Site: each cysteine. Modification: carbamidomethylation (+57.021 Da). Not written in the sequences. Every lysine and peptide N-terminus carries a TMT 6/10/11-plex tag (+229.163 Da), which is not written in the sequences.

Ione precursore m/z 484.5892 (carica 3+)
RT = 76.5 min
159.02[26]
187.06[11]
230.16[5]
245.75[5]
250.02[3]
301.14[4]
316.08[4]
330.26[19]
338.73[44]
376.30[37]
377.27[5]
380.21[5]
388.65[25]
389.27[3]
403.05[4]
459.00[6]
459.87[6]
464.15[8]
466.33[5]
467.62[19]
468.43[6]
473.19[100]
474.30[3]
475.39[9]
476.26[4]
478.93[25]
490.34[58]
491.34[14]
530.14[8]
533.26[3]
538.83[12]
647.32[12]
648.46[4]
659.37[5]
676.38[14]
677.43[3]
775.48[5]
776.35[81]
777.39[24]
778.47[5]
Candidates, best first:
* SDTNEWNK 0.99
Modifications: only the fixed ones; Calculated monoisotopic mass: 1450.7458 Da; Error: -0.0 ppm; Explained intensity: 62%; Protein: Ankycorbin (RAI14, Q9P0K7); Species: Homo sapiens; Measured neutral mass: 1450.746 Da
Assignments: 159.02 -> imm W; 245.75 -> y2++; 338.73 -> y3++; 376.30 -> y1; 377.27 -> y1 isotope; 388.65 -> b5++; 478.93 -> precursor-H2O+++; 490.34 -> y2; 491.34 -> y2 isotope; 533.26 -> b3; 538.83 -> b7++; 647.32 -> b4; 648.46 -> b4 isotope; 659.37 -> y3-NH3; 676.38 -> y3; 677.43 -> y3 isotope; 776.35 -> b5; 777.39 -> b5 isotope

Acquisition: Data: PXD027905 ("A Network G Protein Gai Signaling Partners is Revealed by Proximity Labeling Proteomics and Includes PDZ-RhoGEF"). Organism: Homo sapiens. The proteins had been digested by trypsin. Mass spectrometer Orbitrap Fusion, fragmentation CID. MS2 resolution: low (0.5 m/z tolerance).